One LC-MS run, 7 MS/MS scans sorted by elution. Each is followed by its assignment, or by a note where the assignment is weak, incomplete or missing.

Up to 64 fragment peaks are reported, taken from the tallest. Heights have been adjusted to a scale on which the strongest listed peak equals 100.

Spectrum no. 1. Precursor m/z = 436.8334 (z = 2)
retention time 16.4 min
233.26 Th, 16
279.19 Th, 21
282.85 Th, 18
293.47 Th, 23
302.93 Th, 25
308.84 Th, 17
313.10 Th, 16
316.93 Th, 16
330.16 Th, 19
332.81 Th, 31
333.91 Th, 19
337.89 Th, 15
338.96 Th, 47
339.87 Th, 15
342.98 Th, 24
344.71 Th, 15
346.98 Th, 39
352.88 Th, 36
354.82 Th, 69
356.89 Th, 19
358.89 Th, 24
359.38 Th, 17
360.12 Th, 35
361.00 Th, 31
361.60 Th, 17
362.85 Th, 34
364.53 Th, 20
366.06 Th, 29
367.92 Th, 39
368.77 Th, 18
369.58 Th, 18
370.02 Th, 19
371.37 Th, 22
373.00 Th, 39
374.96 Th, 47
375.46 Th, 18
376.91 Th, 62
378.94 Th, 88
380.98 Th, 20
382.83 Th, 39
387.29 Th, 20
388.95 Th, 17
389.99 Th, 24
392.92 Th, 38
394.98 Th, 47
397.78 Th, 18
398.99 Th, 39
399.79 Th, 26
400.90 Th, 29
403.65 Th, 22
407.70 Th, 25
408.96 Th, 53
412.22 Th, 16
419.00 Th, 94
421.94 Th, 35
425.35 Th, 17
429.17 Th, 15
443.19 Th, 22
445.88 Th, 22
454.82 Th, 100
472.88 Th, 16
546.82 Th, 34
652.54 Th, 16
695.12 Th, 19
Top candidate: no reliable match
Measured neutral mass: 871.652 Da

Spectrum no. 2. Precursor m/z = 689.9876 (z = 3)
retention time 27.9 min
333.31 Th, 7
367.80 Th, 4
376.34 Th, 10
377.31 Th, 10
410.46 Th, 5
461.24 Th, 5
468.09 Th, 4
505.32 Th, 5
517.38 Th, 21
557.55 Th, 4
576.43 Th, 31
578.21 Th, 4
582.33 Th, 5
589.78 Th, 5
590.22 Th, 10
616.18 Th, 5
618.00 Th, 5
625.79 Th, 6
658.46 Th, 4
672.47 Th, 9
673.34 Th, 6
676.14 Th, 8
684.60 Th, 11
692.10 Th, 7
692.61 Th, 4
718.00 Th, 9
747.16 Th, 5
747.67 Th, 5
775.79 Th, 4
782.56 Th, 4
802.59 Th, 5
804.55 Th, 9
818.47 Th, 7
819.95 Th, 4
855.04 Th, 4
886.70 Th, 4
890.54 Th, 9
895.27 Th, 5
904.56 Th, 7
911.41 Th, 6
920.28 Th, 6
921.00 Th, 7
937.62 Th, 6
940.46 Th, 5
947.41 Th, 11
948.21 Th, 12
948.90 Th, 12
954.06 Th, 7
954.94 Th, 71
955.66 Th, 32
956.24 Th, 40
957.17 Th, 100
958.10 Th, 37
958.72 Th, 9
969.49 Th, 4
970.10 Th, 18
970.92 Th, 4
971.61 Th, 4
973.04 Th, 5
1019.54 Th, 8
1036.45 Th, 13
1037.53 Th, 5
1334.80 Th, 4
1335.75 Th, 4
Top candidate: [+304.2071]-EGSRGEEEAGQEEGGSR, probability 85%
Precursor mass error: -0.8 ppm | Cleavages seen: 8 of 16 | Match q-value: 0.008 | Measured neutral mass: 2066.941 Da
Fragment ions:
y4+ 376.34
y5+ 505.32
y8++ 410.46
y9+ 890.54
y10+ 1019.54
y13+ 1334.80
b8++ 590.22
b11++ 718.00
b12++ 782.56
b16++ 947.41
y13+ isotope 1335.75

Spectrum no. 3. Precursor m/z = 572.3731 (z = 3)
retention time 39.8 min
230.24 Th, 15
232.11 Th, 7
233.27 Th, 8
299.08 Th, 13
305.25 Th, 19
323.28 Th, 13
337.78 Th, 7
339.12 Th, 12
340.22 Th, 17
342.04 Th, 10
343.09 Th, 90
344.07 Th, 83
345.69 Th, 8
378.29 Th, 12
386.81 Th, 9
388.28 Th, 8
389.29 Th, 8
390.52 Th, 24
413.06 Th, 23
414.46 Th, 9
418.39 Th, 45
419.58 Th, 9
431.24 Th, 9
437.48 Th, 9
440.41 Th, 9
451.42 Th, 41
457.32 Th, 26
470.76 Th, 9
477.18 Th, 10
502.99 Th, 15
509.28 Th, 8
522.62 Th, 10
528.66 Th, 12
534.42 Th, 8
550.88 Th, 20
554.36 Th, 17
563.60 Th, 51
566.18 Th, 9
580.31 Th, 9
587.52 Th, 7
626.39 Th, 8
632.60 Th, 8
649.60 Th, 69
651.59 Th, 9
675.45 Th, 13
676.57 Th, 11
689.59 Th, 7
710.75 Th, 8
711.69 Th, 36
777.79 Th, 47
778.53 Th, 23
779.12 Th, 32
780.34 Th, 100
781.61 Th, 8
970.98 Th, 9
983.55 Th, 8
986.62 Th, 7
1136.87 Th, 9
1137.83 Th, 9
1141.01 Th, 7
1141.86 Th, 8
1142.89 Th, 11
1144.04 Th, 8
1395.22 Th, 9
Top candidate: unidentified
Measured neutral mass: 1714.097 Da

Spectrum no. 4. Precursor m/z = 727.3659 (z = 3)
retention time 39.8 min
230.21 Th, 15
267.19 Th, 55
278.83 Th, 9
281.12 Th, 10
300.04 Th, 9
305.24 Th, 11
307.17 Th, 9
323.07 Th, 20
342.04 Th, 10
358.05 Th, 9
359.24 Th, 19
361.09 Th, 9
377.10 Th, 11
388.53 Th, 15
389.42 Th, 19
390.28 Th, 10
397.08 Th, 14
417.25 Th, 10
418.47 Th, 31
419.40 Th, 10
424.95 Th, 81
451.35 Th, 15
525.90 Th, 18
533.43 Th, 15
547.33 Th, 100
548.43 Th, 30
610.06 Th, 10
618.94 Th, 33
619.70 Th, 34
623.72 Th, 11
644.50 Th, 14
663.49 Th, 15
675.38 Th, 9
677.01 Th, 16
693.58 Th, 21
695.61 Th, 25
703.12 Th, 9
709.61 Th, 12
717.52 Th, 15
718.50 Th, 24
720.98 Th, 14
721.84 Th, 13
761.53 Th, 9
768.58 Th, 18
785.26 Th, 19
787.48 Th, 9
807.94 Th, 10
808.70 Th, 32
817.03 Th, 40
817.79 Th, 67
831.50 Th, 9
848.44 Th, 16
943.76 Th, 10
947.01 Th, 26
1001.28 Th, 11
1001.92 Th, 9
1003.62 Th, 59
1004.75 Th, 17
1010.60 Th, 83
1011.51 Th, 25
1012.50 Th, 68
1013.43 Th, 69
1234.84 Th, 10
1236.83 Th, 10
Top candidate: no confident match
Measured neutral mass: 2179.076 Da

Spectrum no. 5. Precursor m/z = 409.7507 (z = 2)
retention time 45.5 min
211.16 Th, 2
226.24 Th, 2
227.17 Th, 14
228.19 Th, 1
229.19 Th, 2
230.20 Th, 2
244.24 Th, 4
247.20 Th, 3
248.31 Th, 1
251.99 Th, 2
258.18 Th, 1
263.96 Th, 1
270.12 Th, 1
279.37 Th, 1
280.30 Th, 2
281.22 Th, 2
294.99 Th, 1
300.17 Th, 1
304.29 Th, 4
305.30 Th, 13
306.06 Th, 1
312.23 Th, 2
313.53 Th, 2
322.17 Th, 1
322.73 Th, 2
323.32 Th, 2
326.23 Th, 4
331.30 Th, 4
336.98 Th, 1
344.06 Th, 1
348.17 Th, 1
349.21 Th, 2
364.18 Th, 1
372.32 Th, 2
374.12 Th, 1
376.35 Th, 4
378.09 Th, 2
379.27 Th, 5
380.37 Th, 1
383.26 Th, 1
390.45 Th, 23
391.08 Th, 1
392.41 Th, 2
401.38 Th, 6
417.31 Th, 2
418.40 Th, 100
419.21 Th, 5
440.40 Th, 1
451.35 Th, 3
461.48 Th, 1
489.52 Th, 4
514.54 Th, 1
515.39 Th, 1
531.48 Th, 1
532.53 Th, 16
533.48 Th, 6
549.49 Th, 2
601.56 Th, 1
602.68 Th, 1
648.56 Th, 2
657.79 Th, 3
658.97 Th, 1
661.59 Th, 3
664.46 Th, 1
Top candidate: not identified
Measured neutral mass: 817.487 Da

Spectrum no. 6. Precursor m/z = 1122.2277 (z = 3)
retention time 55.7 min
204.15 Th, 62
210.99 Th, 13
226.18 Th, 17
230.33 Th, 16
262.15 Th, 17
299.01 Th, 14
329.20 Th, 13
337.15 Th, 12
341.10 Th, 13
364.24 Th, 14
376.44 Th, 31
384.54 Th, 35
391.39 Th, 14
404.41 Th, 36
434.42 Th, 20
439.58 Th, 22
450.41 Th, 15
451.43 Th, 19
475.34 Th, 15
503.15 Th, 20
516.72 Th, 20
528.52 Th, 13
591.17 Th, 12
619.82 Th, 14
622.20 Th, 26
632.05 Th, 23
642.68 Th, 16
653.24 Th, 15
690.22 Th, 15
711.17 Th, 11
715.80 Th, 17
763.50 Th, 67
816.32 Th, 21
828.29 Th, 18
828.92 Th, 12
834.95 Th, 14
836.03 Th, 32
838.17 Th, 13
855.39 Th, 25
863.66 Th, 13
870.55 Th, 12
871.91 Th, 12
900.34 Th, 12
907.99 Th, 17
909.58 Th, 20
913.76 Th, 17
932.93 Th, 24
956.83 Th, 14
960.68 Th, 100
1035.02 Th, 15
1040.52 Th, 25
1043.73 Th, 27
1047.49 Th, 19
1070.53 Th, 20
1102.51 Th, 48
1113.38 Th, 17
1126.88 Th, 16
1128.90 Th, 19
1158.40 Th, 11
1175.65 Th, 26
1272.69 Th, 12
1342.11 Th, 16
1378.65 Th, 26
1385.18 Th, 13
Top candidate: unassigned
Measured neutral mass: 3363.661 Da

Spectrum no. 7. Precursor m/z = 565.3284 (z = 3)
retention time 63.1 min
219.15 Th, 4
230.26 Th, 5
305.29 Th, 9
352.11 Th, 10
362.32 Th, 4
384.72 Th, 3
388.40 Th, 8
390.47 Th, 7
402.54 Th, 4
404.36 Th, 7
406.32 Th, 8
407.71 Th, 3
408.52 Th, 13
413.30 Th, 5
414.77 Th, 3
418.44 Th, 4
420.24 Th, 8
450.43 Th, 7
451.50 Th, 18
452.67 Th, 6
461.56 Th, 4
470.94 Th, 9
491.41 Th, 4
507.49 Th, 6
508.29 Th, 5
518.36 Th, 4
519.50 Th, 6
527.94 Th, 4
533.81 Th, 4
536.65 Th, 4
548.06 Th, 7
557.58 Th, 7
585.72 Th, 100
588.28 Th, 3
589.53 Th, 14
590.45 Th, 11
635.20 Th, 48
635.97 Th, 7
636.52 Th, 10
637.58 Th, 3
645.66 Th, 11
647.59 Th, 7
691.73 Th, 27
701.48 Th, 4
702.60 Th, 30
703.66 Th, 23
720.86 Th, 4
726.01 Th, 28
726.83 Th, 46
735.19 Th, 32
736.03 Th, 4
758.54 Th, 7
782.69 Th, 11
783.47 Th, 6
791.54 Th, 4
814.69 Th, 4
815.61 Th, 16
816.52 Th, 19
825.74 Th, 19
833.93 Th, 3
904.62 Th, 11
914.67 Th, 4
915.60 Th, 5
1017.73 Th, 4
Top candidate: no confident match
Measured neutral mass: 1692.963 Da

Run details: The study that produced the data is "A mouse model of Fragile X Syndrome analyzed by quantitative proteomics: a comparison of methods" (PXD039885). Biological source: Mus musculus. Sample conditions: material: cerebellum; tmt mix: wild type and Fmr1 knockout. The digestion used trypsin. Mass spectrometer Orbitrap Eclipse, fragmentation HCD. Fragment masses are of low resolution, good to about 0.5 m/z.